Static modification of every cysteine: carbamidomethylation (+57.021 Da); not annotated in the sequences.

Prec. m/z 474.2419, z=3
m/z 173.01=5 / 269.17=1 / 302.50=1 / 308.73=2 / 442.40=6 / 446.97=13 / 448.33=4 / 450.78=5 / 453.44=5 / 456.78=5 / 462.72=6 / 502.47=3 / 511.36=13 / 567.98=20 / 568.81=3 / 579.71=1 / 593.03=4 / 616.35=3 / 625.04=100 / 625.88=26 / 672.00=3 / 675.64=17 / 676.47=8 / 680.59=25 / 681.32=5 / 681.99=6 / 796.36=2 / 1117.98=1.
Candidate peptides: {"ATNLEM(+15.99)ENNLKK": "99%"}
Chemical formula: C58H101N17O22S; Precursor mass error: +0.8 ppm; Bond coverage: 6 of 11; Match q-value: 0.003; Neutral mass: 1419.704 Da; Order not fixed by the main ion series: L4-E5, M6-E7, N9-K12
Labelled peaks: y4 502.47, y5 616.35, y7(2+) 446.97, y9(2+) 567.98, y10(2+) 625.04, y11(2+) 675.64, y11(3+) 450.78, b2 173.01, y8(2+) or b5-H2O 511.36

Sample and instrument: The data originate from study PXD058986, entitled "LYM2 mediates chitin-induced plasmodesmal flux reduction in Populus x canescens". Sample from Populus tremula x Populus alba. Sample conditions: strain: INRA 717-1B4; material: leaf; extract: chitin bead affinity pull-down, SDS-PAGE gel slice in-gel tryptic digest. The peptides come from proteins digested with trypsin. Instrument used: LTQ Orbitrap Velos. Fragment tolerance: 0.5 m/z.